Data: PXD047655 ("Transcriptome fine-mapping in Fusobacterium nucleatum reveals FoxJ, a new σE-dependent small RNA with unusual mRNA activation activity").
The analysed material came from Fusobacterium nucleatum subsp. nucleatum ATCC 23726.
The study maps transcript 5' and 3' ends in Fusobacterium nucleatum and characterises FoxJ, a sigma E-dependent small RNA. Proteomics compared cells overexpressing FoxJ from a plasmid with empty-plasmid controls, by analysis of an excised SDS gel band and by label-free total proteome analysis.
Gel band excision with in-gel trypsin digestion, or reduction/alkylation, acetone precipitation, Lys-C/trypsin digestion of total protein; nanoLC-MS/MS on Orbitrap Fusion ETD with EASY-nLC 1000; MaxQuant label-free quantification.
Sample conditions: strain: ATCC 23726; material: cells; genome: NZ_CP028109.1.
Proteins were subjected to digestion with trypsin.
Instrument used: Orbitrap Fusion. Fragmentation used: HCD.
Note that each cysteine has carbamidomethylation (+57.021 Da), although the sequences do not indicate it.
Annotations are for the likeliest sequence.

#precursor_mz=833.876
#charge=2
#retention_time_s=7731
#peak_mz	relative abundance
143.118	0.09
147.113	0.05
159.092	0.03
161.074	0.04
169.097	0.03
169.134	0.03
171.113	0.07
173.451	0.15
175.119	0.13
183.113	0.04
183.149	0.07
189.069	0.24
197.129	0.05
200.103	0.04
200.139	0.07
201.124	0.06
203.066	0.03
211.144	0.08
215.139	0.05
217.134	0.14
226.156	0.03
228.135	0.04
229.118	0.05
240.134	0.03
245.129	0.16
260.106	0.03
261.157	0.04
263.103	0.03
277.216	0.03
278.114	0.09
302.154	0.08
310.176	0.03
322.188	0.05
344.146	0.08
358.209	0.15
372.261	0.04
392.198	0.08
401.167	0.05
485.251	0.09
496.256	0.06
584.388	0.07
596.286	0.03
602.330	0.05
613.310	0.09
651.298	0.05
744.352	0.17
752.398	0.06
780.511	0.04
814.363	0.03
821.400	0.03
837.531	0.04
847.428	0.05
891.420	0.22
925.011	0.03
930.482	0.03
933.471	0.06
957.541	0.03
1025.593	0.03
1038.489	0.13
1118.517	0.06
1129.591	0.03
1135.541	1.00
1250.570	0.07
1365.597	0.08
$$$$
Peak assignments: 175.119 = y1; 322.188 = y2; 485.251 = y3; 613.310 = y4; 744.352 = y5; 891.420 = y6; 1038.489 = y7; 1135.541 = y8; 1250.570 = y9; 1365.597 = y10; 189.069 = b2; 302.154 = b3; 596.286 = y4-NH3; 1118.517 = y8-NH3; 161.074 = a2; 143.118 = internal GL-CO; 171.113 = internal GL; 201.124 = internal LN(deam)-CO; 217.134 = internal PF-CO; 229.118 = internal LN(deam); 245.129 = internal PF; 260.106 = internal MQ; 344.146 = internal LN(deam)D; 392.198 = internal PFF; 401.167 = internal GLN(deam)D; 651.298 = internal PFFMQ; 814.363 = internal PFFMQY
Top candidate: MGLN(deam)DPFFMQYFR
Conf.: 0.99
Runners-up: none in contention
Elemental formula: C78H107N17O20S2 | Calculated mass: 1665.7320 Da | Matched intensity: 64% | Bond coverage: 11 of 12 | Source protein: ABC transporter, permease protein (gsiC, D5RBV2) | Protein's organism: Fusobacterium nucleatum | Precursor neutral mass: 1665.737 Da